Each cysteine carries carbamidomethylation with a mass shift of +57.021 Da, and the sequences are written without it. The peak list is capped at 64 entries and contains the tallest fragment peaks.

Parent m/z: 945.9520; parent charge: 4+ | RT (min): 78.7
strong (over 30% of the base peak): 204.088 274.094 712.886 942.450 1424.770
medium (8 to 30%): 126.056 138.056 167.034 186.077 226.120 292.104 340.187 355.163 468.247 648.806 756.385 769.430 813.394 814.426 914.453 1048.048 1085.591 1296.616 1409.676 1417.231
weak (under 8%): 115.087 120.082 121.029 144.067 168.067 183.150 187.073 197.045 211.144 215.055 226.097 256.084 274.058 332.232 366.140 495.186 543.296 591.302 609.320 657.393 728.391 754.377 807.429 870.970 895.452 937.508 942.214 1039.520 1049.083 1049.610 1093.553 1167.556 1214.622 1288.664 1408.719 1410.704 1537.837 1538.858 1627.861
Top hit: RFFASFGEPQELPIEPTETPIDGKK and O-linked sugar of composition HexNAc1Hex1NeuAc2 (+947.323 Da), position not fixed by the fragments (0.90)
What each peak is: 120.08 (immonium F) | 138.06 (ox HexNAc fragment) | 144.07 (ox HexNAc fragment) | 168.07 (ox HexNAc-2H2O) | 183.15 (int LP-CO) | 186.08 (ox HexNAc-H2O) | 187.07 (int GE) | 204.09 (ox HexNAc) | 211.14 (int LP) | 226.12 (int PQ) | 274.09 (ox NeuAc-H2O) | 292.10 (ox NeuAc) | 332.23 (y3) | 340.19 (int ELP) | 355.16 (int EPQ) | 366.14 (ox HexHexNAc) | 468.25 (int PQEL) | 543.30 (y10++) | 591.30 (b5-H2O) | 609.32 (b5) | 648.81 (b11++) | 657.39 (y6) | 712.89 (y13++) | 728.39 (a6) | 756.39 (b6) | 769.43 (y14++) | 813.39 (b7) | 914.45 (b16-H2O++) | 937.51 (y17-H2O++) | 942.45 (b8) | 1039.52 (b9) | 1085.59 (y10) | 1167.56 (b10) | 1214.62 (y11) | 1296.62 (b11) | 1409.68 (b12) | 1417.23 (Y0++) | 1424.77 (y13) | 1537.84 (y14)

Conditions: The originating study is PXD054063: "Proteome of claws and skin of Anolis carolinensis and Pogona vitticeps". Species listed for the study: Anolis carolinensis and Pogona vitticeps. Enzyme used for proteolysis: trypsin. Fragmentation was carried out by HCD, with Orbitrap Exploris 480 as the instrument.